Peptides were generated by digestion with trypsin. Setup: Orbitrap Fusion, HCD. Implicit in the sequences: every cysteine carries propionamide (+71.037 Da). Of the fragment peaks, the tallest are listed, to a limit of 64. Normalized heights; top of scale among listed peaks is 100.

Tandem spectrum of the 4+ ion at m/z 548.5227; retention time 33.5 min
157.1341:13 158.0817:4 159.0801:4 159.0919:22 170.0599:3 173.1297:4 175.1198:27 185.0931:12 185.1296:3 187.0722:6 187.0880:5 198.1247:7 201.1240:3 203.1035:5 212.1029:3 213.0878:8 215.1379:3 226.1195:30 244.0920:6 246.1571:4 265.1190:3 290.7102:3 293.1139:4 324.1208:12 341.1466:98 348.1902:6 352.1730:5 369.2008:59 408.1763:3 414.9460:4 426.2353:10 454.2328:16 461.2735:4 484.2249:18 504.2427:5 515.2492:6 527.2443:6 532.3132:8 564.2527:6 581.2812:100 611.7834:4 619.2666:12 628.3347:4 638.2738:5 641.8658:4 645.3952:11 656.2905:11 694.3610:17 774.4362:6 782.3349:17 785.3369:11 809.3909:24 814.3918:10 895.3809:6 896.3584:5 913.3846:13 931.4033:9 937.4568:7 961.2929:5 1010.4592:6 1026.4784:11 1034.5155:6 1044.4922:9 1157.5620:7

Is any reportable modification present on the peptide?
No modifications to list.

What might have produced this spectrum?
ETGEKEEQLIPQDIPDGHR
Match probability: 99%

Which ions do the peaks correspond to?
y1 at 175.1198, internal GE at 187.0722, internal PQ-CO at 198.1247, a2 at 203.1035, b2-H2O at 213.0878, internal PQ at 226.1195, internal QD at 244.0920, internal PQD at 341.1466, y3-NH3 at 352.1730, y3 at 369.2008, internal IPQD at 454.2328, y4 at 484.2249, internal KEEQ at 515.2492, b5-H2O at 527.2443, y5-NH3 at 564.2527, y5 at 581.2812, b6-H2O at 656.2905, y6 at 694.3610, b7-H2O at 785.3369, y7 at 809.3909, b8-H2O at 913.3846, b8 at 931.4033, y8 at 937.4568, b9-H2O at 1026.4784, y9 at 1034.5155, b9 at 1044.4922, b10 at 1157.5620

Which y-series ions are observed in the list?
y1, y3, y4, y5, y6, y7, y8 and y9.